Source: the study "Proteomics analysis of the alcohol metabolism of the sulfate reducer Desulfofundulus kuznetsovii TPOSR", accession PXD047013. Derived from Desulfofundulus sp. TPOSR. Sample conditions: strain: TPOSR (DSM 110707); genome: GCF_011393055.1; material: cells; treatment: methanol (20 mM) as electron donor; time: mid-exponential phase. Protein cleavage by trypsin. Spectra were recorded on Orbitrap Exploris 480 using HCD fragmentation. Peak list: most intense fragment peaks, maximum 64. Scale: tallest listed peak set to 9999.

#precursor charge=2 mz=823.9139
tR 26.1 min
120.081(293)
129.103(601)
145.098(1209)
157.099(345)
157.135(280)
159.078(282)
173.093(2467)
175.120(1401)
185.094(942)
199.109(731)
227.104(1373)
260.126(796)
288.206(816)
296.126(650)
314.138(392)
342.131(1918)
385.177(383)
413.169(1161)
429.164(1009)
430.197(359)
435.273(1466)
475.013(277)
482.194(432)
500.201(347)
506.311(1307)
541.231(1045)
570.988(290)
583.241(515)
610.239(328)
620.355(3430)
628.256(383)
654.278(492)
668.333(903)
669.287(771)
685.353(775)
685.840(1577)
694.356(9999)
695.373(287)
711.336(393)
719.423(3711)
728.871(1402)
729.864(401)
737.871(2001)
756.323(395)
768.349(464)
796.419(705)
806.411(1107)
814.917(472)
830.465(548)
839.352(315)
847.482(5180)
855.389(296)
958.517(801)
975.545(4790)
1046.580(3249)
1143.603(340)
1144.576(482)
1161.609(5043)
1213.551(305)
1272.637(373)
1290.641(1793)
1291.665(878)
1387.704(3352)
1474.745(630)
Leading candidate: TASPEDAQQVNAFIR (confidence 0.99)
Modified residues: none
Monoisotopic mass: 1645.8060 Da
Precursor mass error: +4.4 ppm
Intensity explained: 87%
Backbone bonds with an ion: 13 of 14
From protein: Triosephosphate isomerase (tpiA, A0A1M6C4Q7)
Precursor neutral mass: 1645.813 Da
Order not fixed by the main ion series: T1-A2
Fragment annotation:
y1 175.12
y2 288.21
y3 435.27
y4 506.31
y5 620.36
y6 719.42
y7 847.48
y8 975.55
y9 1046.58
y10 1161.61
y11 1290.64
y12 1387.70
y12²⁺ 694.36
y13 1474.75
y13²⁺ 737.87
b2 173.09
b3 260.13
y8-NH3 958.52
y10-H2O 1143.60
y10-NH3 1144.58
y11-H2O 1272.64
y12-H2O²⁺ 685.35
y12-NH3²⁺ 685.84
y13-H2O²⁺ 728.87
b6-H2O 583.24
b7-H2O 654.28
a2 145.10
prec-H2O²⁺ 814.92
int SP-CO 157.10
int AS 159.08
int SP 185.09
int PE-CO 199.11
int PE 227.10
int SPE-H2O 296.13
int SPE 314.14
int PED 342.13
int PEDA 413.17
int SPED 429.16
int PEDAQ 541.23
int PEDAQQ 669.29
imm F 120.08